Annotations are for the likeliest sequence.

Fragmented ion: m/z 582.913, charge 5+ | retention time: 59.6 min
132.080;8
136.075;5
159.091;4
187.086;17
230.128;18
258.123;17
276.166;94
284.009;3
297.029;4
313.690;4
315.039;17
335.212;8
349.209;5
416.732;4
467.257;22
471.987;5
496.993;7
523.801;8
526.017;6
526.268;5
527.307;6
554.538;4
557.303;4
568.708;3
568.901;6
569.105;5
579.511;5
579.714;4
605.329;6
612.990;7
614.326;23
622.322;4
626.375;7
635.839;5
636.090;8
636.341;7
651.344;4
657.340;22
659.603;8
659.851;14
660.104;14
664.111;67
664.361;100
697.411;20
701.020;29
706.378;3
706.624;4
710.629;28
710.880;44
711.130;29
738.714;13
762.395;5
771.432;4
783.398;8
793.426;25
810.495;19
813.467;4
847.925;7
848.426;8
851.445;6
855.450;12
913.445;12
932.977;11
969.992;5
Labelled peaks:
276.166 → y2
701.020 → y17 3+
614.326 → y15 3+
657.340 → y16 3+
467.257 → y8 2+
697.411 → b6
810.495 → b7
230.128 → a2
258.123 → b2
738.714 → y18 3+
932.977 → b15 2+
523.801 → y9 2+
848.426 → y14-NH3 2+
626.375 → b5
847.925 → y14-H2O 2+
605.329 → y10 2+
851.445 → b14 2+
527.307 → b4
579.511 → p-NH3 5+
136.075 → immonium Y
349.209 → b6 2+
762.395 → y19 3+
159.091 → immonium W
579.714 → p-NH3 5+ isotope
313.690 → b5 2+
416.732 → y7 2+
622.322 → b15 3+
568.708 → y23 5+
Putative peptide: AWIRVALMEKRMSEYITTALRDTR
Posterior probability: 0.99
Also possible: none close
Mods: none; From protein: RUN domain-containing protein 3A (RUNDC3A, Q59EK9); Residues: 127-150; Taxon: Homo sapiens; Order not fixed by the main ion series: I3-R4, K10-E14, T18-D22, T23-R24

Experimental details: Sample source (organism): Homo sapiens. The proteins had been digested by trypsin. Note that fragmentation was by HCD.